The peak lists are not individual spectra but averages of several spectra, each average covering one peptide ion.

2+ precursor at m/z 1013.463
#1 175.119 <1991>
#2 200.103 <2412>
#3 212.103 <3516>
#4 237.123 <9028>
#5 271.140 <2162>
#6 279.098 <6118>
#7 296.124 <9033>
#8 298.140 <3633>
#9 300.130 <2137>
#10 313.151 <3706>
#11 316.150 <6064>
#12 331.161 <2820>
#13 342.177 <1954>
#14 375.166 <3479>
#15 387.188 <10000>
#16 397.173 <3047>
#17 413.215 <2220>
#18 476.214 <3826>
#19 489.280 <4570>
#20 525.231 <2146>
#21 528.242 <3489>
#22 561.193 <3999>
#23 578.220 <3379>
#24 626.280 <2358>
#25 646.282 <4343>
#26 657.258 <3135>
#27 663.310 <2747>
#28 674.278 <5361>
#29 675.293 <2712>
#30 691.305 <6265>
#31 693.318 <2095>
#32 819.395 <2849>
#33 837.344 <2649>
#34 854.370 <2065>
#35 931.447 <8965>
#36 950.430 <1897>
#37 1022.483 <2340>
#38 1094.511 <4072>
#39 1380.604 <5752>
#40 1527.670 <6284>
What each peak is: y2 +YN at 296.124 | y3 +T at 397.173 | y4 +Q at 525.231 | y5 +T at 626.280 | b2 +YD at 279.098 | b5 +ANN at 578.220 | b6 +I at 691.305 | b7 +Y at 854.370 | b5-NH3 at 561.193 | b6-NH3 at 674.278 | b7-NH3 at 837.344 | b8-NH3 at 950.430 | a6 at 663.310 | internal AAQ at 271.140 | internal ANN at 300.130 | internal TQT-H2O at 313.151 | internal TQT at 331.161 | internal NNI at 342.177 | internal ANNI at 413.215 | b6-NH3 M+1 at 675.293
Peptide: YDANNIYLAAQYTQTYN
Posterior probability: 99%
Also possible: n/a
Mods: none; Theoretical neutral mass: 2024.9116 Da; Matched intensity: 43%; Stretches of unproven order: Y1-D2, A3-N5, L8-Y12, Y16-N17

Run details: In terms of species, the sample is from Escherichia coli. The method of fragmentation was HCD.